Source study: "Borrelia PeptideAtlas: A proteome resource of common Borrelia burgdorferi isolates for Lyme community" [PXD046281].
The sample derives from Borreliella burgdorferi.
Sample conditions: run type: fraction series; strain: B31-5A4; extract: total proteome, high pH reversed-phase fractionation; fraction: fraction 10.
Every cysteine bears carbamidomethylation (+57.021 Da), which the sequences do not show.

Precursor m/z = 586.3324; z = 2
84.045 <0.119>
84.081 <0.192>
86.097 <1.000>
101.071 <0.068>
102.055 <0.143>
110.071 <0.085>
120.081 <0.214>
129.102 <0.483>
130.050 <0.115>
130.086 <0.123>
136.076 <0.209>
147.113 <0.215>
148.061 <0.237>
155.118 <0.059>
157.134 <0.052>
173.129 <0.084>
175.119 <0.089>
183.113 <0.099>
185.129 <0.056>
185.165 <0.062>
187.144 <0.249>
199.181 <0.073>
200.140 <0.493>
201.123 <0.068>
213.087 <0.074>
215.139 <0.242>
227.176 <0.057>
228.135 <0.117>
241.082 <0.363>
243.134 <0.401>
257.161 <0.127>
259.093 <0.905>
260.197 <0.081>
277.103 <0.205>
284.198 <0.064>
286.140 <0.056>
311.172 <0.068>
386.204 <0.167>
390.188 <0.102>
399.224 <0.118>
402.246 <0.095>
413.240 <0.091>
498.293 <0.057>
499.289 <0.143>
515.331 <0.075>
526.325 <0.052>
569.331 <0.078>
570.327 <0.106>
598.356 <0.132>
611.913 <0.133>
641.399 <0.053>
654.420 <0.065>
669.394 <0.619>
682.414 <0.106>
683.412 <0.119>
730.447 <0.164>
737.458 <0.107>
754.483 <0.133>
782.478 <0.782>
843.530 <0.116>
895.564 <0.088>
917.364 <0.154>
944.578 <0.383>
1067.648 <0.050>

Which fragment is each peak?
147.113 = y1, 499.289 = b5, 570.327 = b6, 669.394 = b7, 782.478 = b8, 129.102 = y1-18, 130.086 = y1-17, 257.161 = y2-18, 641.399 = a7, 754.483 = a8, 284.198 = int AVL, 399.224 = int AVLD, 84.045 = immonium Q-17, 84.081 = immonium K-17, 86.097 = immonium L/I, 101.071 = immonium Q

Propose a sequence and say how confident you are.
[+42.0106]-GVTAKAVLDQK
Confidence: 90%

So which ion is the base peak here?
m/z 86.097 is identified as immonium L/I, representing the immonium ion of leucine or isoleucine.